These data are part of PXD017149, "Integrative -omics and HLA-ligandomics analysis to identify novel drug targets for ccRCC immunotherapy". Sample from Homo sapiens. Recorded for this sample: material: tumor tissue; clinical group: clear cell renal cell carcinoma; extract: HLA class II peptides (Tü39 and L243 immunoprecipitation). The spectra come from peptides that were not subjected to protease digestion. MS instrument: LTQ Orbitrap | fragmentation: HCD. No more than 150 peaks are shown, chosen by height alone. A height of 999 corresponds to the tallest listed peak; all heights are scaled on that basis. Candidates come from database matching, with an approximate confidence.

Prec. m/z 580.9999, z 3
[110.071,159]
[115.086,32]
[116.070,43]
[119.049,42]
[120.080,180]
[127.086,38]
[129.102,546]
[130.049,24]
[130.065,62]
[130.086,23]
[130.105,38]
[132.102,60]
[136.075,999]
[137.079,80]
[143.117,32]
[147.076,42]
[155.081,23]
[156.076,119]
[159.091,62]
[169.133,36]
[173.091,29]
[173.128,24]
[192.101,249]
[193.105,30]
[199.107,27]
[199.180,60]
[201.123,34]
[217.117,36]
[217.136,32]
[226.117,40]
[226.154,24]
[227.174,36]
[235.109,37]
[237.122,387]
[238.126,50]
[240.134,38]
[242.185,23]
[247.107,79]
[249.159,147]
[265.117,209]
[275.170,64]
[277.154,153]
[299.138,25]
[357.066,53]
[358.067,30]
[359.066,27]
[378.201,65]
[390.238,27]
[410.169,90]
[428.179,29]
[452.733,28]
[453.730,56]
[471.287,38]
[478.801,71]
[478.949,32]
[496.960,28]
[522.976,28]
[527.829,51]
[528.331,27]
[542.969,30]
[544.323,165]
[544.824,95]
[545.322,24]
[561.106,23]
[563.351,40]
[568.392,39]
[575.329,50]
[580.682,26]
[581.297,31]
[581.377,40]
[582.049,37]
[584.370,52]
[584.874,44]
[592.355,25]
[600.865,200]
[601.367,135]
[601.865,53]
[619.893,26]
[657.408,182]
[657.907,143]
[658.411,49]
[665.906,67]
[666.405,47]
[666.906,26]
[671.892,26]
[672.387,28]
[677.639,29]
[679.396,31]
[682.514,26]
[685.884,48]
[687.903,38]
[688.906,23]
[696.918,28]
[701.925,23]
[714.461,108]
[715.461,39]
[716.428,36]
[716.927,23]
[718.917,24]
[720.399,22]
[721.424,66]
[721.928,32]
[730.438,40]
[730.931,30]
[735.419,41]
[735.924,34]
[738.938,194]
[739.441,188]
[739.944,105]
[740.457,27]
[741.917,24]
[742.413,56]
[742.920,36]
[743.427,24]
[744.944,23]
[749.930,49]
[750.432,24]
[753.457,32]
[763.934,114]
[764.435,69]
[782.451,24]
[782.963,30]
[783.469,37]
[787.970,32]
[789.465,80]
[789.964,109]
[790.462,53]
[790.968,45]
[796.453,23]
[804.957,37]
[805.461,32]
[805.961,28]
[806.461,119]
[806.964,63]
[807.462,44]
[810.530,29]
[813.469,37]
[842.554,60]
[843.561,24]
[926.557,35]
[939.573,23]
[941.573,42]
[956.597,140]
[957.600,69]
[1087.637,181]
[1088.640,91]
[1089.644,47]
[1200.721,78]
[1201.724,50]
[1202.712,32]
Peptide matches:
1) YTYLIMNKGRLLKAG	0.99
Modified residues: none
Formula: C80H133N21O20S
Error: +1.3 ppm
Explained intensity: 52%
Backbone bonds with an ion: 10 of 14
Protein: Complement C3 (C3, P01024)
Position in protein: 490-504
Neutral mass: 1739.978 Da
Residues the ladder does not order: G9-L12, A14-G15
Ions assigned: Y immonium (136.075) | Y immonium isotope (137.079) | y2 (147.076) | internal LI-28 (199.180) | internal LI (227.174) | a2 (237.122) | a2 isotope (238.126) | internal LK (242.185) | b2-18 (247.107) | internal YL-28 (249.159) | b2 (265.117) | y3 (275.170) | internal YL (277.154) | internal TYL (378.201) | internal YLI (390.238) | b3-18 (410.169) | b3 (428.179) | y9^2 (478.801) | y10^2 (544.323) | y10^2 isotope (544.824) | y10^2 2nd isotope (545.322) | y11-17^2 (592.355) | y11^2 (600.865) | y11^2 isotope (601.367) | y11^2 2nd isotope (601.865) | y12^2 (657.408) | y12^2 isotope (657.907) | y12^2 2nd isotope (658.411) | y7 (714.461) | y7 isotope (715.461) | y13^2 (738.938) | y13^2 isotope (739.441) | y13^2 2nd isotope (739.944) | y14^2 (789.465) | y14^2 isotope (789.964) | y14^2 2nd isotope (790.462) | y14^2 3rd isotope (790.968) | y8 (842.554) | y8 isotope (843.561) | y9-17 (939.573) | y9 (956.597) | y9 isotope (957.600) | y10 (1087.637) | y10 isotope (1088.640) | y10 2nd isotope (1089.644) | y11 (1200.721) | y11 isotope (1201.724)